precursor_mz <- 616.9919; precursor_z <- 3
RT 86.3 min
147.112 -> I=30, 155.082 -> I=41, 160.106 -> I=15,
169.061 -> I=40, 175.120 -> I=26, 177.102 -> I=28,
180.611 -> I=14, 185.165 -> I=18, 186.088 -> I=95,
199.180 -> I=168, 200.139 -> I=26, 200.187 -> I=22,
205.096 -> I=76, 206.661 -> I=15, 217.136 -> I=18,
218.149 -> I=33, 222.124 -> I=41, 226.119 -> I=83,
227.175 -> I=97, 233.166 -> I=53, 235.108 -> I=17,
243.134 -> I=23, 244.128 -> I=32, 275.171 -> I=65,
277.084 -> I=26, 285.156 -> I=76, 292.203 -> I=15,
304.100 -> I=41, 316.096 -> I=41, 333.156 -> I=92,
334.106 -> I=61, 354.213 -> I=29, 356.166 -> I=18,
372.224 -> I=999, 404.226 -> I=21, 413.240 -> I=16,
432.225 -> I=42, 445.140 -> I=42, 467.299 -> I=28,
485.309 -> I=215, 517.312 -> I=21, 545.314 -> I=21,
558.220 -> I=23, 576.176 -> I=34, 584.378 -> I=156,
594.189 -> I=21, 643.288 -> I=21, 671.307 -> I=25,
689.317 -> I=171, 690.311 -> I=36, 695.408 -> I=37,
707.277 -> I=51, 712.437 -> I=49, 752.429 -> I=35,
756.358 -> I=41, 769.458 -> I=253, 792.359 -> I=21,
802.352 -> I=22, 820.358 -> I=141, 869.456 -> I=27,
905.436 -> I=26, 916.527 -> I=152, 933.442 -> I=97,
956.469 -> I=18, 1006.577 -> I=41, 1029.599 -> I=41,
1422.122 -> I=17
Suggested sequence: LLEGM(ox)EMIFGQVIPGAK (prob. 98%)
Molecular formula: C83H137N19O24S2; Theoretical neutral mass: 1847.9525 Da; Error: +0.7 ppm; Backbone bonds with an ion: 13 of 16; Measured neutral mass: 1847.954 Da; Residues whose order the peaks leave open: E3-G4, M5-E6
Matched peaks: y1 at 147.112, y2 at 218.149, y3 at 275.171, y4 at 372.224, y5 at 485.309, y6 at 584.378, y7 at 712.437, y8 at 769.458, y9 at 916.527, y10 at 1029.599, b2 at 227.175, b4 at 413.240, b6 at 689.317, b7 at 820.358, b8 at 933.442, y2-18 at 200.139, y4-18 at 354.213, y7-17 at 695.408, y8-17 at 752.429, b6-18 at 671.307, b7-64 at 756.358, b7-18 at 802.352, a2 at 199.180, a7 at 792.359, internal PG at 155.082, internal FG-28 at 177.102, internal GQ at 186.088, internal FG at 205.096, internal PGA at 226.119, internal LE at 243.134, internal M(ox)E at 277.084, internal GQV at 285.156, internal EGM(ox)-18 at 316.096, internal FGQ at 333.156, internal EGM(ox) at 334.106, internal FGQV at 432.225

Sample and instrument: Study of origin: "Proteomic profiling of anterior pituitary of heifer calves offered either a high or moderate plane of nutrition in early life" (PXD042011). Sample species: Bos taurus. The sample: material: anterior pituitary; time: 21 weeks of age. Proteolysis was carried out with trypsin. Instrument used: Q Exactive HF. Fragmentation used: HCD.